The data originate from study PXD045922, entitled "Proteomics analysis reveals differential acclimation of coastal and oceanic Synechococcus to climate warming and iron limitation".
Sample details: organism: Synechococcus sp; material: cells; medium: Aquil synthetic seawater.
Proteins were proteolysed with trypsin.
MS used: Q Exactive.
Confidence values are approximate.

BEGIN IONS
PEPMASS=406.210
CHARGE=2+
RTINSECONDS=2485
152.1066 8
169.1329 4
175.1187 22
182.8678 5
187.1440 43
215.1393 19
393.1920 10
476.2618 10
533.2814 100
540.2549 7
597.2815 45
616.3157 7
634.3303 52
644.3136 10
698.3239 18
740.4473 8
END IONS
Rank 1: LTGFAM(ox)R
P(correct): 99%
PTMs: oxidation on M6 | Formula: C35H58N10O10S | Monoisotopic mass: 810.4058 Da | Explained intensity: 89% | Residues whose order the peaks leave open: A5-M6
Peak identities: 175.1187 is y1; 187.1440 is a2; 215.1393 is b2; 393.1920 is y3; 476.2618 is y4-CH4SO; 533.2814 is y5-CH4SO; 540.2549 is y4; 597.2815 is y5; 634.3303 is y6-CH4SO; 698.3239 is y6